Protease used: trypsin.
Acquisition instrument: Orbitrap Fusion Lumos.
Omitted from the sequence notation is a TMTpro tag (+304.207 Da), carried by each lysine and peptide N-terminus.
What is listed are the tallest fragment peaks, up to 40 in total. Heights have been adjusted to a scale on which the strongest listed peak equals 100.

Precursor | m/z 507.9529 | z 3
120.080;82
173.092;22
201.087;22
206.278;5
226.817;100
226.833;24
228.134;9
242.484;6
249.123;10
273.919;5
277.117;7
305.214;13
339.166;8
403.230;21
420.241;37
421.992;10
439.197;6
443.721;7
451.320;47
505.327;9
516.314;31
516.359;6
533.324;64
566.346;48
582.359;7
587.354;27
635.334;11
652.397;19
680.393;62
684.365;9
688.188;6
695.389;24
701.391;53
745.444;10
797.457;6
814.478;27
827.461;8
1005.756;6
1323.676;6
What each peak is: 120.08 imm. F, 249.12 int(FE-CO), 277.12 int(FE), 305.21 cleaved tag, 420.24 b1, 451.32 y1, 505.33 a2, 533.32 b2, 566.35 y2, 652.40 a3, 680.39 b3, 695.39 y3, 827.46 b4
Assignment: DLFFEDK [99%]
Mods: only the fixed ones
Neutral mass: 1520.837 Da
Residues the ladder does not order: none